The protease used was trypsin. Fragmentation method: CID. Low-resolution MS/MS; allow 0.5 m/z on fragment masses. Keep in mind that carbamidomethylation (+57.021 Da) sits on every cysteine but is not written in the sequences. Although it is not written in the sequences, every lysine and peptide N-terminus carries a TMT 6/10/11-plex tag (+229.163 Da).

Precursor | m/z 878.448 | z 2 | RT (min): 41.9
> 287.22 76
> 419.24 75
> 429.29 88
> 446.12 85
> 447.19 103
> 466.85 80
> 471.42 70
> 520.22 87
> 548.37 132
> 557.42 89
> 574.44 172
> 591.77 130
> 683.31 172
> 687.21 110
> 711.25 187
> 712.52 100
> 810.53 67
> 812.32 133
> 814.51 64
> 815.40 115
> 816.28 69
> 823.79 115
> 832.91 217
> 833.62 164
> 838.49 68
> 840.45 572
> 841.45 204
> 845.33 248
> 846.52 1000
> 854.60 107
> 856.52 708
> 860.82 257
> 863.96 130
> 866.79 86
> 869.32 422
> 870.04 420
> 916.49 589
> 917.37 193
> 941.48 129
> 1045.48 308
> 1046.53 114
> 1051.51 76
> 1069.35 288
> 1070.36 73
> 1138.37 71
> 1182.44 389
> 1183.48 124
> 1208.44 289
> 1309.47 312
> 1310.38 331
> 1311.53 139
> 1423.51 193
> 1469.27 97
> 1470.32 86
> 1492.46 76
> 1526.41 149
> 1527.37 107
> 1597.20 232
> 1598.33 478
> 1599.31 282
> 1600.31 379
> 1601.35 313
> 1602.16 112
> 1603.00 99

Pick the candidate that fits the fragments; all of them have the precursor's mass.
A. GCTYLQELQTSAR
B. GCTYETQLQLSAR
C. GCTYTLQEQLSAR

GCTYETQLQLSAR, listed as B. For the b and y ions, the match counts are 10 for A, 19 for B and 14 for C.

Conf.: very high, 99%
What each peak is: 446.12: y4 | 574.44: y5 | 687.21: y6 | 815.40: y7 | 916.49: y8 | 1045.48: y9 | 1208.44: y10 | 1309.47: y11 | 287.22: b1 | 447.19: b2 | 548.37: b3 | 711.25: b4 | 840.45: b5 | 941.48: b6 | 1069.35: b7 | 1182.44: b8 | 1310.38: b9 | 1423.51: b10 | 1051.51: b7-H2O | 1492.46: b11-H2O | 419.24: a2 | 520.22: a3 | 683.31: a4 | 812.32: a5 | 429.29: b2-H2O or y4-NH3 | 869.32: parent-H2O++ | 816.28: y7 iso1 | 841.45: b5 iso1 | 917.37: y8 iso1 | 1046.53: y9 iso1 | 1070.36: b7 iso1 | 1183.48: b8 iso1 | 1311.53: b9 iso1